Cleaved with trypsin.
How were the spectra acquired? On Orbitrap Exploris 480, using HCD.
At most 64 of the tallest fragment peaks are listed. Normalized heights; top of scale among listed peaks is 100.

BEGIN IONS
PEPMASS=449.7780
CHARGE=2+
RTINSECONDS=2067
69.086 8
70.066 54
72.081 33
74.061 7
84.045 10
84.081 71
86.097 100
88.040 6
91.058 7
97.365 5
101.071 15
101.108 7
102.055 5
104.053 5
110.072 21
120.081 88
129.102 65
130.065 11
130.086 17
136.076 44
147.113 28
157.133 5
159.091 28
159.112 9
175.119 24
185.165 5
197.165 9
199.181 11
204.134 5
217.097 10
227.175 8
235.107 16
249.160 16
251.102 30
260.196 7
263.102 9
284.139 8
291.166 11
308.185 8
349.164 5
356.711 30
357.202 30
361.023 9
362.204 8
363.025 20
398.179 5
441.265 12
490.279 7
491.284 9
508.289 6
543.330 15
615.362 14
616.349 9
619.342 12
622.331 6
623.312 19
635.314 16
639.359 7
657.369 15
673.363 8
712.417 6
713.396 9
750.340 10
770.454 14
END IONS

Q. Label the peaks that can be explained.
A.
- imm P, 70.066
- imm K-NH3, 84.081
- imm L/I, 86.097
- a1, 101.108
- y1-H2O, 129.102
- y1-NH3, 130.086
- y1, 147.113
- imm W, 159.091
- y2, 260.196
- int. NPW, 398.179
- p-NH3++, 441.265
- y4, 543.330
- b5-NH3, 622.331
- b5, 639.359
- y5, 657.369
- y6, 770.454

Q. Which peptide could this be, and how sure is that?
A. KINPWLK, probability 0.99
Apparently also in the isolation window: FDWSASGK/2 at m/z 449.21, with y2 204.134, b2 263.102, y3 291.166, y4 362.204, y6 635.314, y7 750.340